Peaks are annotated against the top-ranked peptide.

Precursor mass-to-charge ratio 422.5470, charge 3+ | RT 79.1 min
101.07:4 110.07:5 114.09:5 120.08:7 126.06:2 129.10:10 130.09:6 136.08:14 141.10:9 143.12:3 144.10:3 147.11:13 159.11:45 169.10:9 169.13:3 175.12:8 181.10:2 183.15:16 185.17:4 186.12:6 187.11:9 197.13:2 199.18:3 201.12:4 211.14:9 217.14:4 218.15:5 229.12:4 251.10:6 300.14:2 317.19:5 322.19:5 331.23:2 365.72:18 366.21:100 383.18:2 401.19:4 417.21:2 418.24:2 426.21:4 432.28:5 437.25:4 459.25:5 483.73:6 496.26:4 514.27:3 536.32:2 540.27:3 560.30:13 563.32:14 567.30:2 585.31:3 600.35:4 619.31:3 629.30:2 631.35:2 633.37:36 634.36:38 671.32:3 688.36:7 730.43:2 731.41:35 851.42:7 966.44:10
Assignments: 175.12 y1 +R, 322.19 y2 +F, 459.25 y3 +H, 560.30 y4 +T, 688.36 y5 +Q, 851.42 y6 +Y, 426.21 y6²⁺, 966.44 y7 +D, 483.73 y7²⁺, 540.27 y8²⁺ +I, 187.11 b2 +SV, 671.32 y5-NH3, 417.21 y6-H2O²⁺, 169.10 b2-H2O, 159.11 a2, 101.07 immonium Q, 110.07 immonium H, 120.08 immonium F, 136.08 immonium Y
Rank 1: SVIDYQTHFR, probability 0.99
PTMs: none
Share of listed intensity explained: 29%
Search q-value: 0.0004
Observed mass: 1264.619 Da
Residues whose order the peaks leave open: S1-V2
Likely also present: IPAMTIAK/2 at m/z 422.75, with 147.11 y1, 211.14 b2, 218.15 y2, 331.23 y3, 432.28 y4, 514.27 b5, 563.32 y5, 634.36 y6, 731.41 y7

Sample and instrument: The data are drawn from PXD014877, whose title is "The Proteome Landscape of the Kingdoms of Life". Experimental condition: organism: Gallus gallus; fraction: high-pH fraction 7. Cleaved with trypsin. The fragmentation method was HCD, and the measurements were made on Q Exactive.